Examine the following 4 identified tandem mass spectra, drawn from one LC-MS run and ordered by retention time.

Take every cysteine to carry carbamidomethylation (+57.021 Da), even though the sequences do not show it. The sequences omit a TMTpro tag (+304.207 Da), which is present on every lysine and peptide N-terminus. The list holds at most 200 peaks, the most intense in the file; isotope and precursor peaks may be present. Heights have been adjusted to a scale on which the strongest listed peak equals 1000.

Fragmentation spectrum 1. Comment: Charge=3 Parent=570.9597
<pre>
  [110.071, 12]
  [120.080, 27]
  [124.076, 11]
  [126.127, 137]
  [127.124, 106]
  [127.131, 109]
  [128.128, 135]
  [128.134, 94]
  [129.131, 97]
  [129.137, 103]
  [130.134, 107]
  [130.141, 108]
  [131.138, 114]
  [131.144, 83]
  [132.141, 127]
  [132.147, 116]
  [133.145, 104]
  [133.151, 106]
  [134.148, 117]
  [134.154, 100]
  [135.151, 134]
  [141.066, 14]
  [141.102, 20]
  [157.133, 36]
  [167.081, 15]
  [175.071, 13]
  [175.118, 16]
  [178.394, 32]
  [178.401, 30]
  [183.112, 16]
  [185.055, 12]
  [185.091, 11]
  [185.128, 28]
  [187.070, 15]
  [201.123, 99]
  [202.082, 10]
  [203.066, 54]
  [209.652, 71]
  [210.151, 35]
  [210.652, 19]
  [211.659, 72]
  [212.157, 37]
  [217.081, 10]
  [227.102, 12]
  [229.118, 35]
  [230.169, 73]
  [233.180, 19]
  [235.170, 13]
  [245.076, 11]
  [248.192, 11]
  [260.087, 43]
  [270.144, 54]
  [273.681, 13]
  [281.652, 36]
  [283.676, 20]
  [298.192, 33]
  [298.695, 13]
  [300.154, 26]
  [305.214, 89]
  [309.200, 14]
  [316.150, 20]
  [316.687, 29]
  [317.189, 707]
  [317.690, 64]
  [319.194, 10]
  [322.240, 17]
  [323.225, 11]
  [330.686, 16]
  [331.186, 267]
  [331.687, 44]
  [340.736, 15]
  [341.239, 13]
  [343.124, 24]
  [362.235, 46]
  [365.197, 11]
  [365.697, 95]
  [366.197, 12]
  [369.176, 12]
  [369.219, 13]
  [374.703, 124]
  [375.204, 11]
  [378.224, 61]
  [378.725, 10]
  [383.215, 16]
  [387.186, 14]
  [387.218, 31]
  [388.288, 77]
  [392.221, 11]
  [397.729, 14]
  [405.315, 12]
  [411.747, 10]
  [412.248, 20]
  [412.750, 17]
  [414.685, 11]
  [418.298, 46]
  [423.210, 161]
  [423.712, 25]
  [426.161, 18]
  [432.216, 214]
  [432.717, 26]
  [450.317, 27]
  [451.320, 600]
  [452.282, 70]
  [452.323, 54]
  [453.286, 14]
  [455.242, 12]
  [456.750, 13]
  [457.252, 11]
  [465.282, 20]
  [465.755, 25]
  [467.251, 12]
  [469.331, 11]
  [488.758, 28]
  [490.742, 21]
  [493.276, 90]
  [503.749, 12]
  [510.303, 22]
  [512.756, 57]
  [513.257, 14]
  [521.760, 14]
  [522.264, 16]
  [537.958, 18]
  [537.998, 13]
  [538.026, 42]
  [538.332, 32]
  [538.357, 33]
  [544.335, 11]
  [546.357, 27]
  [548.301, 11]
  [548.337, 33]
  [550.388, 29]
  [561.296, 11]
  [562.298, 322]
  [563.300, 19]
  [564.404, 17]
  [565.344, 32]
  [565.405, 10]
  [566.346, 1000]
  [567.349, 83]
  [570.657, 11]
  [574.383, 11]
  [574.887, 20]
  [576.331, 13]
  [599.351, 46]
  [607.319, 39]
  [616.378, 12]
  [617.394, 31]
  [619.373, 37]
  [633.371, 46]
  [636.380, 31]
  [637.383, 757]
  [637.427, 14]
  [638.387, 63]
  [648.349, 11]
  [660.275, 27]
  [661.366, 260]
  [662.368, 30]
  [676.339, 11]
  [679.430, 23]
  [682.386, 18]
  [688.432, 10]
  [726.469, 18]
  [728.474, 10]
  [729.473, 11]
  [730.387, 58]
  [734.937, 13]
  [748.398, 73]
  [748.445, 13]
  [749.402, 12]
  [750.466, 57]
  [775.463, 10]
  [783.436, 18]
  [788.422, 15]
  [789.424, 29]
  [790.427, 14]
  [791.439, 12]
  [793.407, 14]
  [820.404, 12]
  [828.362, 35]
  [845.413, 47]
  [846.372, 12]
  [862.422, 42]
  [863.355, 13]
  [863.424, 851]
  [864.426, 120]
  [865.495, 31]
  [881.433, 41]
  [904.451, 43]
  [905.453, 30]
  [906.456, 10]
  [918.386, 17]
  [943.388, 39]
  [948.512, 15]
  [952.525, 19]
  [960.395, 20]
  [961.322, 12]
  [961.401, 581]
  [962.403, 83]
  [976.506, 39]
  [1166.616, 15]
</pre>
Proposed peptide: GMS[Phospho]VSDLADK (secure)
Error: +1.0 ppm
Labelled peaks:
451.320,y1+
566.346,y2+
283.676,y2++
637.383,y3+
319.194,y3++
750.466,y4+
865.495,y5+
952.525,y6+
362.235,b1+
493.276,b2+
660.275,b3+
846.372,b5+
961.401,b6+
548.337,y2-H2O+
619.373,y3-H2O+
562.298,b3-H3PO4+
661.366,b4-H3PO4+
748.398,b5-H3PO4+
828.362,b5-H2O+
863.424,b6-H3PO4+
943.388,b6-H2O+
976.506,b7-H3PO4+
465.282,a2+
157.133,int(LA-CO)
175.071,int(SD-CO)
185.055,int(SD-H2O)
185.128,int(LA)
187.070,int(AD)
201.123,int(DL-CO)
203.066,int(SD)
229.118,int(DL)
300.154,int(DLA)
316.150,int(SDL)
387.186,int(SDLA)
305.214,tag ion
126.127,tag reporter
127.124,tag reporter
127.131,tag reporter
128.128,tag reporter
128.134,tag reporter
129.131,tag reporter
129.137,tag reporter
130.134,tag reporter
130.141,tag reporter
131.138,tag reporter
131.144,tag reporter
132.141,tag reporter
132.147,tag reporter
133.145,tag reporter
133.151,tag reporter
134.148,tag reporter
134.154,tag reporter
135.151,tag reporter
452.323,y1+ 13C
563.300,b3-H3PO4+ 13C
567.349,y2+ 13C
638.387,y3+ 13C
662.368,b4-H3PO4+ 13C
749.402,b5-H3PO4+ 13C
864.426,b6-H3PO4+ 13C
962.403,b6+ 13C

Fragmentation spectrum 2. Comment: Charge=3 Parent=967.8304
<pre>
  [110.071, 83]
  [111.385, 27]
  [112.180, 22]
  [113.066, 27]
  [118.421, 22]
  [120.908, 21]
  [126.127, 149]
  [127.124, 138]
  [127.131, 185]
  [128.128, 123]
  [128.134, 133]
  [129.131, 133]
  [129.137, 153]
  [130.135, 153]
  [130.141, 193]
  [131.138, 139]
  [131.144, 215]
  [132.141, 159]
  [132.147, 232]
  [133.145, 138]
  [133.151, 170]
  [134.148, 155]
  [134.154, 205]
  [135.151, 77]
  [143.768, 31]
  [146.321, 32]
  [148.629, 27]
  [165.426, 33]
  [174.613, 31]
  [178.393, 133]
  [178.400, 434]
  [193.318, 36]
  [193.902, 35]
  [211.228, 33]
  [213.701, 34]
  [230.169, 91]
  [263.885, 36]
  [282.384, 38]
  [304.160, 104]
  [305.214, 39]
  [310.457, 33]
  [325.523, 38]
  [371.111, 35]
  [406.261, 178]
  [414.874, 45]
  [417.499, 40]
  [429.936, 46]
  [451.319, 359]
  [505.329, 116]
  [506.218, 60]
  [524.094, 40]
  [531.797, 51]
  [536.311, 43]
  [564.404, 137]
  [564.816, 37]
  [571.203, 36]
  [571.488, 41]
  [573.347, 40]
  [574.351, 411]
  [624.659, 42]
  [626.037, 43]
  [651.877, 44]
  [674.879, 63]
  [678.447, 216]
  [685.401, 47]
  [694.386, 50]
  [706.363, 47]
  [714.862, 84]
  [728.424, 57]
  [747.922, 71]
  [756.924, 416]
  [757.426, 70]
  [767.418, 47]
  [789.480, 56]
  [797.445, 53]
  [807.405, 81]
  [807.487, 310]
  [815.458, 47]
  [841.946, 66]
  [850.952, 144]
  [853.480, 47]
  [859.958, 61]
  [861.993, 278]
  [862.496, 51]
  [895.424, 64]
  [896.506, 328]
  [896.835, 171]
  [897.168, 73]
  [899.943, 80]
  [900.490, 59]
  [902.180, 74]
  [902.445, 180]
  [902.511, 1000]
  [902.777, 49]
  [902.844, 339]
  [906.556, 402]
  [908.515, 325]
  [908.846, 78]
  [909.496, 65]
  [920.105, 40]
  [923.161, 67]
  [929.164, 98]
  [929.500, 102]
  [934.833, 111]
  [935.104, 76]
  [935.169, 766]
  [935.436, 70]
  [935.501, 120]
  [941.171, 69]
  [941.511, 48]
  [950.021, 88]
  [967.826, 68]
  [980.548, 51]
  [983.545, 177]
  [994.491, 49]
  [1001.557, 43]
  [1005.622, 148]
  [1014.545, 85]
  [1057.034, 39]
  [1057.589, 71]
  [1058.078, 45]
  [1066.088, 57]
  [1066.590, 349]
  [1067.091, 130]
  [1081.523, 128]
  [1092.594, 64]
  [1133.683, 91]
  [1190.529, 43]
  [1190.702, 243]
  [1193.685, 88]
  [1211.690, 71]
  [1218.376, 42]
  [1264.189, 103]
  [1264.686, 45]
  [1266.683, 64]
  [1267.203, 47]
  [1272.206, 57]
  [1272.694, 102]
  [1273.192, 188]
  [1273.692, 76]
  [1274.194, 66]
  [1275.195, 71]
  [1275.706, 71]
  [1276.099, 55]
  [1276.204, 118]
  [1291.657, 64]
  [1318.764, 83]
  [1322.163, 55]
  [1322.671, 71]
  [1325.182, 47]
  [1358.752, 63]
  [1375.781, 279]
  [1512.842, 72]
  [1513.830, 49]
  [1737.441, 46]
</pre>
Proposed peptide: TVS[Phospho]PGSVS[Phospho]PIHGQGQVVENLK (secure)
Error: -0.1 ppm
Labelled peaks:
451.319,y1+
564.404,y2+
678.447,y3+
807.487,y4+
906.556,y5+
1005.622,y6+
1133.683,y7+
1190.702,y8+
1318.764,y9+
1375.781,y10+
1512.842,y11+
756.924,y11++
861.993,y13++
406.261,b1+
505.329,b2+
789.480,y4-H2O+
1358.752,y10-NH3+
747.922,y11-H2O++
853.480,y13-NH3++
896.506,y14-H3PO4++
1066.590,y18-H3PO4++
574.351,b3-H3PO4+
728.424,b5-H3PO4+
815.458,b6-H3PO4+
895.424,b6-H2O+
994.491,b7-H2O+
1081.523,b8-H3PO4+
1291.657,b10-H3PO4+
714.862,b11-H3PO4++
807.405,b13-H3PO4++
899.943,b15-H3PO4++
935.169,prec-H3PO4+++
967.826,prec+++
110.071,imm. H
305.214,tag ion
126.127,tag reporter
127.124,tag reporter
127.131,tag reporter
128.128,tag reporter
128.134,tag reporter
129.131,tag reporter
129.137,tag reporter
130.135,tag reporter
130.141,tag reporter
131.138,tag reporter
131.144,tag reporter
132.141,tag reporter
132.147,tag reporter
133.145,tag reporter
133.151,tag reporter
134.148,tag reporter
134.154,tag reporter
135.151,tag reporter
757.426,y11++ 13C
862.496,y13++ 13C
935.501,prec-H3PO4+++ 13C
1067.091,y18-H3PO4++ 13C

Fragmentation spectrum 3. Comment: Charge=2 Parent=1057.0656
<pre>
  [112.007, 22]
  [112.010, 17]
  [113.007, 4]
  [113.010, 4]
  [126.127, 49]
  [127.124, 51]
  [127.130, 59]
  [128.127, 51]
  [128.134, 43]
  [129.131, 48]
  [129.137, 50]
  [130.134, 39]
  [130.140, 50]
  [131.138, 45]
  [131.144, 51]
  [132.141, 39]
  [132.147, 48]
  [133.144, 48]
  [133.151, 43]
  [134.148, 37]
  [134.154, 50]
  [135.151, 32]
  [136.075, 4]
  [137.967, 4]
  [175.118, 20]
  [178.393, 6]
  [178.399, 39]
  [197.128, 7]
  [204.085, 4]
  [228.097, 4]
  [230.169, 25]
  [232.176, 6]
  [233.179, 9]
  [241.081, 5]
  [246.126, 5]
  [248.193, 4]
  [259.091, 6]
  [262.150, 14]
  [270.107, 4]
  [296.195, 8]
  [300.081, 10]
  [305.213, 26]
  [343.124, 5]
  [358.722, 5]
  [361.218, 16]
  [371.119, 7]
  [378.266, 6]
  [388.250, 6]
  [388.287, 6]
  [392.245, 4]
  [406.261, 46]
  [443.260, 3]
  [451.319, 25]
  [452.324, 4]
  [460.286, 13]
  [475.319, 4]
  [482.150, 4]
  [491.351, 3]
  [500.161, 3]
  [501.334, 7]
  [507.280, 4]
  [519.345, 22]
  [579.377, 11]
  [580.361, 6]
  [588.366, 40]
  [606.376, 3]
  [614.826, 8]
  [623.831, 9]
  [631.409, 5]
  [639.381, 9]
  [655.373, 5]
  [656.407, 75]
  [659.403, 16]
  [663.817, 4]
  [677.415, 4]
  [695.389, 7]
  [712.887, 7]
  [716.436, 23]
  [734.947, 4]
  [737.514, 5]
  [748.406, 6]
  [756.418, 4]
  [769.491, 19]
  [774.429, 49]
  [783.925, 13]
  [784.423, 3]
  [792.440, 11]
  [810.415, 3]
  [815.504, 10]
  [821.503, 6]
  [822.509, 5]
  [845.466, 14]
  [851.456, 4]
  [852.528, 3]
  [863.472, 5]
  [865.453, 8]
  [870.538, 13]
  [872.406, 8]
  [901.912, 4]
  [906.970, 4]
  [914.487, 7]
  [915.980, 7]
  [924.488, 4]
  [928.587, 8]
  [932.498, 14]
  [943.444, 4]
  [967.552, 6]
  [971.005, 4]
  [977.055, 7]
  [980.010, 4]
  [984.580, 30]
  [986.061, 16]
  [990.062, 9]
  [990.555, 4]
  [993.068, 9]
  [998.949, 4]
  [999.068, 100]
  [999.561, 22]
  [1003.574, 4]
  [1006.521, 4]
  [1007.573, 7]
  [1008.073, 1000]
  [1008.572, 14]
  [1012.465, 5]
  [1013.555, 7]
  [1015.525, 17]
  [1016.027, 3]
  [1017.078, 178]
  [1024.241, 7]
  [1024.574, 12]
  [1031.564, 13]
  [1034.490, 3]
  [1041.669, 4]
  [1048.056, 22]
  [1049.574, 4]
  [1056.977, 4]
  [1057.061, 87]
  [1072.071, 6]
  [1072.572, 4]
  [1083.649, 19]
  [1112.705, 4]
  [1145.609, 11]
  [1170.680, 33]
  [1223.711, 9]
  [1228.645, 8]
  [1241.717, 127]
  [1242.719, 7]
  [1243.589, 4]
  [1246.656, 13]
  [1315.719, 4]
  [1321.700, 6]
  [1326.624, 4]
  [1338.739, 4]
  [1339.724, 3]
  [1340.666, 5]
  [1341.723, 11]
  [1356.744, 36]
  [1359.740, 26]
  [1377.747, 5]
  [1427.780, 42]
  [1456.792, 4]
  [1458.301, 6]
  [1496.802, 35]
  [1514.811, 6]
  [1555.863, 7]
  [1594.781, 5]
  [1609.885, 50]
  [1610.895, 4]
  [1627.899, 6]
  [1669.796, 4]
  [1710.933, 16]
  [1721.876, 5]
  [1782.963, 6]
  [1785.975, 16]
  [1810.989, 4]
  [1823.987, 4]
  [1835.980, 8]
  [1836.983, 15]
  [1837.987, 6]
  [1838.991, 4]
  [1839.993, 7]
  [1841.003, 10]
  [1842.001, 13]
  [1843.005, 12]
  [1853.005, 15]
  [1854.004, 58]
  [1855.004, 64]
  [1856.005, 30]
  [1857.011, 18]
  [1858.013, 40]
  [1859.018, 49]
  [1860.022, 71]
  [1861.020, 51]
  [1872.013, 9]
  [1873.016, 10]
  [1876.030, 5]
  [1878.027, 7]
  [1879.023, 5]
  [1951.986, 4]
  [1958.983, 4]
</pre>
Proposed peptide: TLS[Phospho]ADASVNTLPVVVSR (secure)
Error: +0.7 ppm
Labelled peaks:
175.118,y1+
262.150,y2+
361.218,y3+
460.286,y4+
656.407,y6+
769.491,y7+
870.538,y8+
984.580,y9+
1083.649,y10+
1170.680,y11+
1241.717,y12+
1356.744,y13+
1427.780,y14+
1594.781,y15+
406.261,b1+
519.345,b2+
872.406,b5+
943.444,b6+
1243.589,b9+
443.260,y4-NH3+
639.381,y6-NH3+
852.528,y8-H2O+
967.552,y9-NH3+
1223.711,y12-H2O+
1338.739,y13-H2O+
1339.724,y13-NH3+
1496.802,y15-H3PO4+
1609.885,y16-H3PO4+
501.334,b2-H2O+
588.366,b3-H3PO4+
659.403,b4-H3PO4+
774.429,b5-H3PO4+
845.466,b6-H3PO4+
932.498,b7-H3PO4+
1012.465,b7-H2O+
1031.564,b8-H3PO4+
1145.609,b9-H3PO4+
1246.656,b10-H3PO4+
1326.624,b10-H2O+
1359.740,b11-H3PO4+
1456.792,b12-H3PO4+
1555.863,b13-H3PO4+
378.266,a1+
491.351,a2+
1008.073,prec-H3PO4++
1048.056,prec-H2O++
1057.061,prec++
197.128,int(PV)
296.195,int(PVV)
305.213,tag ion
126.127,tag reporter
127.124,tag reporter
127.130,tag reporter
128.127,tag reporter
128.134,tag reporter
129.131,tag reporter
129.137,tag reporter
130.134,tag reporter
130.140,tag reporter
131.138,tag reporter
131.144,tag reporter
132.141,tag reporter
132.147,tag reporter
133.144,tag reporter
133.151,tag reporter
134.148,tag reporter
134.154,tag reporter
135.151,tag reporter
1008.572,prec-H3PO4++ 13C
1242.719,y12+ 13C
1610.895,y16-H3PO4+ 13C

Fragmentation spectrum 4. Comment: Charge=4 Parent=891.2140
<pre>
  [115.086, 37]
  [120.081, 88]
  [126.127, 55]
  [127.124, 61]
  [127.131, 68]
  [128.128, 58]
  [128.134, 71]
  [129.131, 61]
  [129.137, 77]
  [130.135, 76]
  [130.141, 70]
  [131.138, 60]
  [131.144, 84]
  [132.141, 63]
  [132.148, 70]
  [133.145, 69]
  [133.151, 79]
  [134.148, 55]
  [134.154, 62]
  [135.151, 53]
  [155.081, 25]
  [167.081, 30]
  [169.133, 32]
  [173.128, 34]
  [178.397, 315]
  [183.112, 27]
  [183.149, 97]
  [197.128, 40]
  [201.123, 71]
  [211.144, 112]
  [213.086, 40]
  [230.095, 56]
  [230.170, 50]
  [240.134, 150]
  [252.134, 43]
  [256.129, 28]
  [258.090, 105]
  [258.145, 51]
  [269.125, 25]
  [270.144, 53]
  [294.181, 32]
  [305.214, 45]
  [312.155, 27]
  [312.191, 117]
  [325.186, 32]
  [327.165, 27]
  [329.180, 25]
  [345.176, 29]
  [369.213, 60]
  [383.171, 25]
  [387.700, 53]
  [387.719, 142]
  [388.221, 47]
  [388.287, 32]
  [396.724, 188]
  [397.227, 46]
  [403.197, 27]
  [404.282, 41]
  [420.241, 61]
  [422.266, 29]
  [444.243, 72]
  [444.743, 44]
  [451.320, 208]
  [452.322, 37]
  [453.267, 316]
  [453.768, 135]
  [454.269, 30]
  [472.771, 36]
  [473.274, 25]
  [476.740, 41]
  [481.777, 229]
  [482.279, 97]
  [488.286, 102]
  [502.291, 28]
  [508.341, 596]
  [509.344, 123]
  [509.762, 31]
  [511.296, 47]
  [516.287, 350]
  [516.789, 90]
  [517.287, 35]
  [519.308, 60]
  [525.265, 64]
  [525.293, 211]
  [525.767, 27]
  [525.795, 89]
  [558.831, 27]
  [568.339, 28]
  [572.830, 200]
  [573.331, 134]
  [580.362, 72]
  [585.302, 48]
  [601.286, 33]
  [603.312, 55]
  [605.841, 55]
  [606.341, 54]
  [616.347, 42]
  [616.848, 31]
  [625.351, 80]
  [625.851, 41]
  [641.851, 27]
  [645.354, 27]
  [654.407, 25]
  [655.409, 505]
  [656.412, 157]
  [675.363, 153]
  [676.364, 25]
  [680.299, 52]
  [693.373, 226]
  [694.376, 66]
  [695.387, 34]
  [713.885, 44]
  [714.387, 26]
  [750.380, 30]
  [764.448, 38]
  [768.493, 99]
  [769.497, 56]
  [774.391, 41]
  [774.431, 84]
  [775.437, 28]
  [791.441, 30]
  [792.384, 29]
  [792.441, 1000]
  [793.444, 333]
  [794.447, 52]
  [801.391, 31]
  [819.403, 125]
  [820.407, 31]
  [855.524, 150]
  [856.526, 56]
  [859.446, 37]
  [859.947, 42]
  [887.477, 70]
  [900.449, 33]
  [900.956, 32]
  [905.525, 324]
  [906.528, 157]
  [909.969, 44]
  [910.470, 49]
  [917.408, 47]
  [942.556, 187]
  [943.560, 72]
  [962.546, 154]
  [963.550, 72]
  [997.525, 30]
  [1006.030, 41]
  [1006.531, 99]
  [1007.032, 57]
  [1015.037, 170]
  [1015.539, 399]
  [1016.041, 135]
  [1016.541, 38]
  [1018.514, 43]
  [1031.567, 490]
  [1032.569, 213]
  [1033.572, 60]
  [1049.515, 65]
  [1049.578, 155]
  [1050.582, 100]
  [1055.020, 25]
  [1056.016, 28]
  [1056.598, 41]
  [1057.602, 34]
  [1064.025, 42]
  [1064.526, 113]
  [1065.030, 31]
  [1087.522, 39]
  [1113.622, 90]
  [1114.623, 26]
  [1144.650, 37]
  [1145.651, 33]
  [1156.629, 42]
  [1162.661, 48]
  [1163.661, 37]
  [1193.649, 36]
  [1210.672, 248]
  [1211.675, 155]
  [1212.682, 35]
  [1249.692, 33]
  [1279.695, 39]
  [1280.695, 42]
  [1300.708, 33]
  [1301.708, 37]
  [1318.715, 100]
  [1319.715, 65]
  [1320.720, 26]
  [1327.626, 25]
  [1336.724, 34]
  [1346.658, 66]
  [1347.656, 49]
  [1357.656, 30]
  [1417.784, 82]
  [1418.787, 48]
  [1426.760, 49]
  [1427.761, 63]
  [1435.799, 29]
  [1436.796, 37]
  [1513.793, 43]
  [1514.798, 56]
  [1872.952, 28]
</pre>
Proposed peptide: VDSSVLGSLSSVPLTGFSFS[Phospho]PGNSSLFGK (secure)
Error: -0.9 ppm
Labelled peaks:
451.320,y1+
508.341,y2+
655.409,y3+
768.493,y4+
855.524,y5+
942.556,y6+
1056.598,y7+
1113.622,y8+
1210.672,y9+
605.841,y9++
1064.025,y17++
404.282,b1+
519.308,b2+
693.373,b4+
792.441,b5+
905.525,b6+
962.546,b7+
1049.578,b8+
1162.661,b9+
1249.692,b10+
1336.724,b11+
1435.799,b12+
1193.649,y9-NH3+
1279.695,y10-H3PO4+
1426.760,y11-H3PO4+
713.885,y11-H3PO4++
1513.793,y12-H3PO4+
859.446,y14-H3PO4++
909.969,y15-H3PO4++
1015.037,y17-H3PO4++
1055.020,y17-H2O++
675.363,b4-H2O+
774.431,b5-H2O+
1031.567,b8-H2O+
1144.650,b9-H2O+
1318.715,b11-H2O+
1417.784,b12-H2O+
764.448,a5+
155.081,int(PG)
169.133,int(VP-CO)
173.128,int(SL-CO)
183.112,int(SL-H2O)
183.149,int(PL-CO)
197.128,int(VP)
201.123,int(SL)
211.144,int(PL)
240.134,int(LGS-H2O)
258.145,int(LGS)
269.125,int(PGN)
294.181,int(PLT-H2O)
312.191,int(PLT)
345.176,int(GSLS)
369.213,int(PLTG)
603.312,int(PLTGFS)
120.081,imm. F
305.214,tag ion
126.127,tag reporter
127.124,tag reporter
127.131,tag reporter
128.128,tag reporter
128.134,tag reporter
129.131,tag reporter
129.137,tag reporter
130.135,tag reporter
130.141,tag reporter
131.138,tag reporter
131.144,tag reporter
132.141,tag reporter
132.148,tag reporter
133.145,tag reporter
133.151,tag reporter
134.148,tag reporter
134.154,tag reporter
135.151,tag reporter
452.322,y1+ 13C
509.344,y2+ 13C
606.341,y9++ 13C
656.412,y3+ 13C
676.364,b4-H2O+ 13C
694.376,b4+ 13C
714.387,y11-H3PO4++ 13C
769.497,y4+ 13C
775.437,b5-H2O+ 13C
793.444,b5+ 13C
794.447,b5+ 13C2
856.526,y5+ 13C
859.947,y14-H3PO4++ 13C
906.528,b6+ 13C
910.470,y15-H3PO4++ 13C
943.560,y6+ 13C
963.550,b7+ 13C
1015.539,y17-H3PO4++ 13C
1016.041,y17-H3PO4++ 13C2
1016.541,y17-H3PO4++ 13C3
1032.569,b8-H2O+ 13C
1033.572,b8-H2O+ 13C2
1050.582,b8+ 13C
1057.602,y7+ 13C
1114.623,y8+ 13C
1145.651,b9-H2O+ 13C
1163.661,b9+ 13C
1211.675,y9+ 13C
1212.682,y9+ 13C2
1280.695,y10-H3PO4+ 13C
1319.715,b11-H2O+ 13C
1320.720,b11-H2O+ 13C2
1418.787,b12-H2O+ 13C
1427.761,y11-H3PO4+ 13C
1436.796,b12+ 13C
1514.798,y12-H3PO4+ 13C

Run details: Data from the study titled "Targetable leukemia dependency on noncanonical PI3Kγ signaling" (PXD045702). The sample under study is from Homo sapiens. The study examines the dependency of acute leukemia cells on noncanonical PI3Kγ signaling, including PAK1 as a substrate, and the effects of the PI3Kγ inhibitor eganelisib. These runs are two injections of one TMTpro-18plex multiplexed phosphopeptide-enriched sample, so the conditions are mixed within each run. Sample details: extract: phosphopeptide enrichment (Fe-NTA). Protease used: trypsin. MS2 spectra: HCD, acquired on Orbitrap Fusion Lumos.